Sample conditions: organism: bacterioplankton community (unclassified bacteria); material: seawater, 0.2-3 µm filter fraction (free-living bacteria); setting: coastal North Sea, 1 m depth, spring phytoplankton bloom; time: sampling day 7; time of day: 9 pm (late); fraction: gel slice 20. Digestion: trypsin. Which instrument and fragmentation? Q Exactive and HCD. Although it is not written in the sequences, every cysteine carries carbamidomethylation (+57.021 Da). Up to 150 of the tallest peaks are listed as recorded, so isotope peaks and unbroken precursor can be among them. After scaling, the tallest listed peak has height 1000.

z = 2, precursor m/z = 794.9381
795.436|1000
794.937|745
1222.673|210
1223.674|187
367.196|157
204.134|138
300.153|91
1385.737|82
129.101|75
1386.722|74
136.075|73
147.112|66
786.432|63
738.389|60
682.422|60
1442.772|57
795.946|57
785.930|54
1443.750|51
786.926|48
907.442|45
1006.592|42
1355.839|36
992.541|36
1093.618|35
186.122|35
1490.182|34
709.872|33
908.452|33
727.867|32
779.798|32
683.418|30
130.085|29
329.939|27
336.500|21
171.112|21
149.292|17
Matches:
1) LGELLRPLNSEYGK: 99%
Modifications: none
Formula: C71H117N19O22
Matched intensity: 89%
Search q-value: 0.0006
Observed mass: 1587.862 Da
Residues whose order the peaks leave open: L4-R6, P7-N9
Matched peaks: 795.436 = parent^2+ M+1, 794.937 = parent^2+, 1222.673 = b11, 1223.674 = b11 M+1, 367.196 = y3, 204.134 = y2, 300.153 = b3, 1385.737 = b12, 129.101 = y1-18, 136.075 = immonium Y, 147.112 = y1, 786.432 = parent-17^2+, 738.389 = y13^2+, 682.422 = b6, 1442.772 = b13, 785.930 = parent-18^2+, 786.926 = parent-17^2+ M+1, 907.442 = y8, 1006.592 = b9, 1093.618 = b10, 186.122 = y2-18, 709.872 = y12^2+, 908.452 = y8 M+1, 130.085 = y1-17, 171.112 = b2